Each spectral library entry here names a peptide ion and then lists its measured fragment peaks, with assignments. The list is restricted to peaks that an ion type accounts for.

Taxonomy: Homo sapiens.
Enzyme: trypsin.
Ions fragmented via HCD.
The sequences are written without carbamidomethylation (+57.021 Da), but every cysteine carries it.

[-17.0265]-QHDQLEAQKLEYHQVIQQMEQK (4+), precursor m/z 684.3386
101.071 45 Q immonium
110.072 53 H immonium
129.103 55 y1-H2O
136.076 31 Y immonium
147.113 28 y1
221.104 29 a2
249.099 57 b2
257.161 25 y2-H2O
258.145 26 y2-NH3
275.171 25 y2
364.126 30 b3
386.204 26 y3-H2O
492.185 88 b4
535.254 39 y4
577.941 61 b14^3+
578.276 88 b14^3+ M+1
605.268 47 b5
610.966 34 b15^3+
663.313 40 y5
680.081 32 prec-NH3^4+
734.311 63 b6
774.350 36 y6-NH3
791.374 54 y6
802.380 37 b13^2+
805.352 35 b7
837.422 28 y13^2+
866.409 27 b14^2+
901.464 25 y14^2+
904.458 100 y7
933.406 24 b8
1003.521 46 y8
Match probability: 0.99

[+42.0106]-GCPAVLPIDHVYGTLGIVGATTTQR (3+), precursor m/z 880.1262
133.043 32 C(cam) immonium
136.076 11 Y immonium
169.097 31 int. PA
175.119 16 y1
260.070 37 b2
268.165 42 int. PAV
357.123 24 b3
381.250 10 int. PAVL
428.160 52 b4
463.228 13 int. PIDH
505.275 12 y4
527.229 30 b5
562.300 19 int. PIDHV
606.321 17 y5
677.352 19 y6
734.378 100 y7
833.447 56 y8
946.536 11 y9
1000.032 10 y19^2+
1003.553 49 y10
1274.701 15 y13
1437.771 26 y14
Match probability: 0.99

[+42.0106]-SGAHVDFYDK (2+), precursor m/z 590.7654
102.054 14 a1
110.071 100 H immonium
120.080 19 F immonium
129.102 60 y1-H2O
130.086 38 y1-NH3
136.075 49 Y immonium
147.112 69 y1
169.061 12 b2-H2O
187.072 14 b2
262.139 37 y2
367.172 9 a4
377.155 17 b4-H2O
395.166 33 b4
425.200 11 y3
494.235 14 b5
572.270 14 y4
609.258 25 b6
687.295 25 y5
756.329 22 b7
786.365 38 y6
923.426 24 y7
1016.406 15 b9-H2O
1034.420 16 b9
Match probability: 0.99

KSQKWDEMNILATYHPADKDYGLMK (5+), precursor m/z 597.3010
110.072 31 H immonium
129.103 31 y1-H2O
136.077 16 Y immonium
147.114 12 y1
159.093 11 W immonium
278.155 16 y2
301.132 11 int. YH
402.180 11 int. TYH
448.262 11 y4
473.218 14 int. ATYH
517.248 11 b8^2+
537.265 9 y14^3+
565.755 34 b9-NH3^2+
569.288 54 y10^2+
574.268 53 b9^2+
611.327 25 y5
622.299 20 b10-NH3^2+
628.812 12 y11-H2O^2+
630.811 35 b10^2+
637.819 24 y11^2+
719.350 10 y12^2+
726.354 13 y6
769.874 30 y13^2+
773.399 9 b6
796.389 15 y14-H2O^2+
805.393 100 y14^2+
854.450 9 y7
861.937 38 y15^2+
1040.513 9 y9
1137.570 60 y10
1147.530 9 b9
Match probability: 0.99